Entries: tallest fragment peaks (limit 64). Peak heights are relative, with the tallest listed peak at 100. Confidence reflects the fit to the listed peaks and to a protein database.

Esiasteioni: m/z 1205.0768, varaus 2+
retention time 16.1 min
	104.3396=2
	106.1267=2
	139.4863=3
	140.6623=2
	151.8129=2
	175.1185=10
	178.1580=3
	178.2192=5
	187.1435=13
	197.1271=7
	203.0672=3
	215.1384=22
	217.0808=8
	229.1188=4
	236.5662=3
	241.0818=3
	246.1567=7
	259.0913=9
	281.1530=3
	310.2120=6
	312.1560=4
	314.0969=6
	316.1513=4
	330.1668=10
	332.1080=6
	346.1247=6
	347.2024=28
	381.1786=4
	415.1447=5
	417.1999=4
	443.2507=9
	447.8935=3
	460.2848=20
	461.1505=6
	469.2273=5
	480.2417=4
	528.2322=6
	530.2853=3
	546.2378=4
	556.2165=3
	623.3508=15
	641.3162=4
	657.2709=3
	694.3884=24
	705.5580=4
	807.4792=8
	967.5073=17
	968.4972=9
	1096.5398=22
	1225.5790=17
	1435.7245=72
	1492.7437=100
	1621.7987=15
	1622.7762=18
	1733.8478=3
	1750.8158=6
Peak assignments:
y1+	175.1185
y2+	246.1567
y3+	347.2024
y4+	460.2848
y5+	623.3508
y6+	694.3884
y7+	807.4792
y8+	967.5073
y9+	1096.5398
y10+	1225.5790
y12+	1435.7245
y13+	1492.7437
y14+	1621.7987
y15+	1750.8158
b2+	215.1384
b4+	443.2507
b5+	530.2853
b2-H2O+	197.1271
b3-H2O+	310.2120
b6-H2O+	641.3162
a2+	187.1435
internal DS	203.0672
internal SE	217.0808
internal LD	229.1188
internal EE-H2O	241.0818
internal EE	259.0913
internal TLD-H2O	312.1560
internal DSE-H2O	314.0969
internal LDS	316.1513
internal TLD	330.1668
internal DSE	332.1080
internal SEE	346.1247
internal TLDS	417.1999
internal DSEE	461.1505
internal PLEE	469.2273
Candidates:
- LTLDSEEEGPLEEC[Carbamidomethyl]LAYLTAR, probability 0.99
Mods: carbamidomethylation on C14
Molecular formula: C103H165N25O39S
Monoisotopic mass: 2408.1417 Da
Intensity explained: 85%
Backbone bonds with an ion: 17 of 20
Neutral mass: 2408.139 Da
Order not fixed by the main ion series: L1-T2, L3-D4, P10-L11

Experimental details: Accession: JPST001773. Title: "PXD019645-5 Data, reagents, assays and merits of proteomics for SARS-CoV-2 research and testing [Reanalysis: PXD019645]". Enzyme used for proteolysis: trypsin. What were the spectra measured on? Orbitrap Fusion Lumos.